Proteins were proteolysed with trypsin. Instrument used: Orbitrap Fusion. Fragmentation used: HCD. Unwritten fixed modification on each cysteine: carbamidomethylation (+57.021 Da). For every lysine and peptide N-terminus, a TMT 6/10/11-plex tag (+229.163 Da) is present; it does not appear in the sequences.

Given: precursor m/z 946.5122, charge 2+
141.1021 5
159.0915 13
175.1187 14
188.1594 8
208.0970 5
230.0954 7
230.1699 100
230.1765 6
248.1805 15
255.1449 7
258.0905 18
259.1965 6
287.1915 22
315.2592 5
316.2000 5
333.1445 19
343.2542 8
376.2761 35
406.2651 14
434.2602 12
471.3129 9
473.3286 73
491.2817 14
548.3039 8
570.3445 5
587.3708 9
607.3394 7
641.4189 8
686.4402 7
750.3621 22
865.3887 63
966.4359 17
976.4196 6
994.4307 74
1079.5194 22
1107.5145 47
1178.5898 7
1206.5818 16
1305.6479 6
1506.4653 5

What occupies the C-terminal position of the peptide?
K = lysine.

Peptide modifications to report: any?
Nope.

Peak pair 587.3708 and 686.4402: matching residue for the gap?
Observed difference: 99.0694. Matching residue: valine (V). Residue mass: 99.0684.

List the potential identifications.
GFGGSDDELVVNPK, probability 99%

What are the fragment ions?
376.2761 is y1 | 473.3286 is y2 | 587.3708 is y3 | 686.4402 is y4 | 287.1915 is b1 | 434.2602 is b2 | 491.2817 is b3 | 548.3039 is b4 | 750.3621 is b6 | 865.3887 is b7 | 994.4307 is b8 | 1107.5145 is b9 | 1206.5818 is b10 | 1305.6479 is b11 | 570.3445 is y3-17 | 976.4196 is b8-18 | 259.1965 is a1 | 406.2651 is a2 | 966.4359 is a8 | 1079.5194 is a9 | 1178.5898 is a10 | 230.1699 is tag ion

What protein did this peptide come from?
GATOR1 complex protein DEPDC5 (Depdc5, A0A8I5YBC5), residues 15 to 28.

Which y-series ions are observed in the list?
y1, y2, y3 and y4.

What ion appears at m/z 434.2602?
The peak at m/z 434.2602 is b2: the first 2 residues (GF), charge 1+.